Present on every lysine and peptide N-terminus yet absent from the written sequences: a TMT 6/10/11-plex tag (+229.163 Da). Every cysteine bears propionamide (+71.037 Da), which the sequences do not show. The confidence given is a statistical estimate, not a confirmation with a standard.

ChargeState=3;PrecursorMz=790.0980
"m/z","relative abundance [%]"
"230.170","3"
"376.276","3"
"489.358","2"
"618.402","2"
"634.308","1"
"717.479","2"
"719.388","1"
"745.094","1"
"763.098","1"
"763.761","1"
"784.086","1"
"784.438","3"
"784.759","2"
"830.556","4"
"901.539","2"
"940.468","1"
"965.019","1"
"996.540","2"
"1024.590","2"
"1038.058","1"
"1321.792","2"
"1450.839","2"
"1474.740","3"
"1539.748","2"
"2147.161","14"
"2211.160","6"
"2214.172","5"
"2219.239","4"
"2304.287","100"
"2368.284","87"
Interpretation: M[Oxidation]QVNAEEVVVGDLVEIK + a sodium ion in place of a proton (+21.982 Da) (site open) [40%]
Precursor neutral mass: 2367.272 Da
Peak labels:
* 230.170 = tag ion
* 376.276 = y1
* 489.358 = y2
* 618.402 = y3
* 717.479 = y4
* 784.086 = parent-H2O(3+)
* 830.556 = y5
* 996.540 = y16(2+)
* 1024.590 = y7
* 1321.792 = y10
* 1450.839 = y11
* 1474.740 = b12-CH4SO
* 2368.284 = parent

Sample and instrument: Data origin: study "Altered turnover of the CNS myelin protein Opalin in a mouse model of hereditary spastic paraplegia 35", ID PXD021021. Source species: Mus musculus. Myelin purified from brain by sucrose gradient; acetone precipitation, DTT reduction, acrylamide alkylation, trypsin digestion, TMTsixplex labelling, OFFGEL fractionation (12 fractions), StageTip desalting; Easy-nLC C18 60 min gradient, Orbitrap Velos HCD top10. The sample: material: brain myelin; mixed conditions: wild type and FA2H knockout at 6, 13 and 17 months. Protease: trypsin. The spectra were recorded on LTQ Orbitrap Velos. Charge deconvolution was applied to those fragments whose charge was readable.